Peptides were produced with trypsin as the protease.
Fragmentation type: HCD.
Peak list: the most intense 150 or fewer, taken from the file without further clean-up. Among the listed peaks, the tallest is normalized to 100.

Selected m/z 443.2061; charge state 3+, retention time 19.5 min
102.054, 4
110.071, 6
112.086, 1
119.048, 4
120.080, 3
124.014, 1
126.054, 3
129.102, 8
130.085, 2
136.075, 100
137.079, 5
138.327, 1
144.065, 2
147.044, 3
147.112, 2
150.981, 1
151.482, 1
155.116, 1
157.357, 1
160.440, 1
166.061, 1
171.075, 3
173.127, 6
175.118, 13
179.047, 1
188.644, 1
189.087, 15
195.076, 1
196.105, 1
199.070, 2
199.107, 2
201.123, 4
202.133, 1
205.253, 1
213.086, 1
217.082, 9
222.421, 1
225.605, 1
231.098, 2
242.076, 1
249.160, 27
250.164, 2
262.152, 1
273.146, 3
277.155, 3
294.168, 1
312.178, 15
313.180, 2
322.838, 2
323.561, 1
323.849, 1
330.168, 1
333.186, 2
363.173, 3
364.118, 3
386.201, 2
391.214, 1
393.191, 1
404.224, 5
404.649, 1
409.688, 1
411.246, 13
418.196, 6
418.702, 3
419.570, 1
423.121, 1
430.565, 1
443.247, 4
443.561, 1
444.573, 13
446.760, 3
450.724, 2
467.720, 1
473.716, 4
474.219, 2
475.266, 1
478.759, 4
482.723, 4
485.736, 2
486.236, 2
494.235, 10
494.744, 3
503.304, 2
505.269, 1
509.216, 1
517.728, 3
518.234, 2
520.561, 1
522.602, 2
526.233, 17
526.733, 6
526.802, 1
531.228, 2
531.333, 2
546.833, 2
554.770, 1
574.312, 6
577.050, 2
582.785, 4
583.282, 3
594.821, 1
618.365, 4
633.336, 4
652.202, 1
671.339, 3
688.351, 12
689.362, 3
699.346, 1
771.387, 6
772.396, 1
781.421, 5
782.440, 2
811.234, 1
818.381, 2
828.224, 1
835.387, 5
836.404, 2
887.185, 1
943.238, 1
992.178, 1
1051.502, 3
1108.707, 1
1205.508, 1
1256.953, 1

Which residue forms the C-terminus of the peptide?
Arginine [R].

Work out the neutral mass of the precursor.
Result 1326.596 Da; calc: (m/z − 1.00728) × 3.

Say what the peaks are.
175.118 y1 | 312.178 y2 | 411.246 y3 | 574.312 y4 | 688.351 y5 | 835.387 y6 | 418.196 y6^2 | 482.723 y7^2 | 526.233 y8^2 | 582.785 y9^2 | 277.155 b2 | 294.168 y2-H2O | 771.387 y6-CH4SO | 386.201 y6-CH4SO^2 | 409.688 y6-NH3^2 | 473.716 y7-H2O^2 | 494.235 y8-CH4SO^2 | 517.728 y8-NH3^2 | 249.160 a2 | 173.127 LS-CO internal | 189.087 SE-CO internal | 199.070 SE-H2O internal | 201.123 LS internal | 217.082 SE internal | 330.168 LSE internal | 364.118 SEM(ox) internal | 102.054 E immonium | 110.071 H immonium | 112.086 R-NH3 immonium | 136.075 Y immonium | 137.079 Y immonium iso1 | 250.164 a2 iso1 | 313.180 y2 iso1 | 474.219 y7-H2O^2 iso1 | 518.234 y8-NH3^2 iso1 | 526.733 y8^2 iso1 | 583.282 y9^2 iso1 | 772.396 y6-CH4SO iso1

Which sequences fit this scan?
- YLSEM(ox)NYVHR	0.99

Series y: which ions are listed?
y1, y2, y3, y4, y5, y6, y7, y8 and y9.